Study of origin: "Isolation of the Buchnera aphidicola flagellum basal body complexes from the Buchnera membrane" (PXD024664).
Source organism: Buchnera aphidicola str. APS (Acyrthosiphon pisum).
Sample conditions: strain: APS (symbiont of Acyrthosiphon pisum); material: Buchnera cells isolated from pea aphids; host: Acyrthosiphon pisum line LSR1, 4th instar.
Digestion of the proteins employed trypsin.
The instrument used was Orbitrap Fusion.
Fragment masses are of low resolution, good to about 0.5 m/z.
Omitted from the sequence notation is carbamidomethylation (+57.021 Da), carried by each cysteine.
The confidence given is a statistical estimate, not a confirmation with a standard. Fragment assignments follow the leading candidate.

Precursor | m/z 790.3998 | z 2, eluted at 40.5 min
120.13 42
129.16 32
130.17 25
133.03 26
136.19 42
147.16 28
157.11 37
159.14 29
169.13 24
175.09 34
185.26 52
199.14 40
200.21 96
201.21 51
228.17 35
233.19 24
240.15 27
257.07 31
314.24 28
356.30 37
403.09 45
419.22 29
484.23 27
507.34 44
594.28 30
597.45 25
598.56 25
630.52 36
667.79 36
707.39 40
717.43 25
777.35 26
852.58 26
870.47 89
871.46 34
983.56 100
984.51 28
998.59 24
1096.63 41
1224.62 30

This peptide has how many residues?
Residues: 13.

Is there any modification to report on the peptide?
No reportable modification.

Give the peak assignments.
136.19	Y immonium
157.11	y1-H2O
175.09	y1
200.21	a2
228.17	b2
356.30	b3
484.23	b4
507.34	y4
594.28	y5
597.45	b5
707.39	y6
870.47	y7
871.46	y7 isotope
983.56	y8
984.51	y8 isotope
1096.63	y9
1224.62	y10

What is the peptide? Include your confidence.
NIQQILYLSGCDR, 99%